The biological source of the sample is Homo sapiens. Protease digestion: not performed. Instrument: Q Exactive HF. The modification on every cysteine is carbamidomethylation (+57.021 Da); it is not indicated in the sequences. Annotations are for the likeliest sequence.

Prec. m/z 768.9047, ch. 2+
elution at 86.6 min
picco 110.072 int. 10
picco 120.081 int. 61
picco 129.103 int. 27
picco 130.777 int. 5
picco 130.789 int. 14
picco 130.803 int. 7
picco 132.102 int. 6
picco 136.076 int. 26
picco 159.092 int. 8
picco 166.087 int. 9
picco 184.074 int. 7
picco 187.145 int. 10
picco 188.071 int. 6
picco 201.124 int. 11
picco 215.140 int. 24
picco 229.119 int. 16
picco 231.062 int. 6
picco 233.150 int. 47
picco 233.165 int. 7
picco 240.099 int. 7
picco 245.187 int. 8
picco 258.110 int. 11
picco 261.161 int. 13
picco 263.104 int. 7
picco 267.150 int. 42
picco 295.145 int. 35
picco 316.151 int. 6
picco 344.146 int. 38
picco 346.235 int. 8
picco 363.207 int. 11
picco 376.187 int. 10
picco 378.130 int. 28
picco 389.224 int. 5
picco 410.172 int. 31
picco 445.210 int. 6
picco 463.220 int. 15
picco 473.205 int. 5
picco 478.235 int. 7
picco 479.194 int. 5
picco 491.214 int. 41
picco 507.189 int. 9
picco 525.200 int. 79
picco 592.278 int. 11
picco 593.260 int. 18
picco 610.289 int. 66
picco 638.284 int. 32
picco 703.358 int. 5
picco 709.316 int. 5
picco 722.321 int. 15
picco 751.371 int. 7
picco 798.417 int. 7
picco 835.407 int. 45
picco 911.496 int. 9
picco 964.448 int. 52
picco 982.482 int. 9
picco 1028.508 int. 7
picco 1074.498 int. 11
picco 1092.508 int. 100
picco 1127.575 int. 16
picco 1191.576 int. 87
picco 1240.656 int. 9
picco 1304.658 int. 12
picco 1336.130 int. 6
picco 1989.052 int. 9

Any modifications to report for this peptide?
Yes. The peptide carries the following: oxidation on M2.

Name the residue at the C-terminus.
Leucine or isoleucine, written L/I.

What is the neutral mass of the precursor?
The value is 1535.795 Da, the product of (m/z − 1.00728) and 2.

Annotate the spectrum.
- 132.102: y1
- 215.140: y2-H2O
- 233.150: y2
- 346.235: y3
- 389.224: b3
- 703.358: b12++
- 722.321: b6
- 835.407: b7
- 964.448: b8
- 1028.508: b9-CH4SO
- 1074.498: b9-H2O
- 1092.508: b9
- 1127.575: b10-CH4SO
- 1191.576: b10
- 1240.656: b11-CH4SO
- 1304.658: b11

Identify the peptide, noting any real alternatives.
  KM[Oxidation]ISMDIEQVITL [85%]
  KMISM[Oxidation]DIEQVITL [15%]
The peaks do not settle the modification site.

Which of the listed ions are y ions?
y1, y2 and y3.

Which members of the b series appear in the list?
b3, b6, b7, b8, b9, b10, b11 and b12.

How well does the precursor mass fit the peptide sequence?
m/z calculated: 768.9042. Resulting error: +0.6 ppm.

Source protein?
3-hydroxy-3-methylglutaryl-coenzyme A reductase (HMGCR, P04035), residues 314 to 326.